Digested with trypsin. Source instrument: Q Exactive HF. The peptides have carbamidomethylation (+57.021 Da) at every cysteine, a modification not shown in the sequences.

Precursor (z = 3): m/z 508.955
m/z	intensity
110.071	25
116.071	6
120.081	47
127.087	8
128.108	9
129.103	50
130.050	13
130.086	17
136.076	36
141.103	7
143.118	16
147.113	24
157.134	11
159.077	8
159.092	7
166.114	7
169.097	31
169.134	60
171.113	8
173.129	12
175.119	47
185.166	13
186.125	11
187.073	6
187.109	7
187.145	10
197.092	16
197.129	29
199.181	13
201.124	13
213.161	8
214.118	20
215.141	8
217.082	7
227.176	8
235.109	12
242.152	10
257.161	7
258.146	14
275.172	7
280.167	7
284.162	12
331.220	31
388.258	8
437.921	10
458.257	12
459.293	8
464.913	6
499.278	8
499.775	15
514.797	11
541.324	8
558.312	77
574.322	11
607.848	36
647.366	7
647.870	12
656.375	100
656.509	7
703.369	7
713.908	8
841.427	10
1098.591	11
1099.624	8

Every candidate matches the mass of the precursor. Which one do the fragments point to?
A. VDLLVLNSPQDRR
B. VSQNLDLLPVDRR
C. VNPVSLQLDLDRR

Selected: C, VNPVSLQLDLDRR. Number of matched b and y ions: 3 for A, 4 for B and 10 for C.

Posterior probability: 99%
Annotation: y1 at 175.119 | y2 at 331.220 | y2(2+) at 166.114 | y4(2+) at 280.167 | y7(2+) at 458.257 | y8(2+) at 514.797 | y9(2+) at 558.312 | y10(2+) at 607.848 | y11(2+) at 656.375 | y11(3+) at 437.921 | b2 at 214.118 | y4-H2O at 541.324 | y9-NH3 at 1098.591 | y11-H2O(2+) at 647.366 | b2-NH3 at 197.092 | a2 at 186.125 | internal PVS at 284.162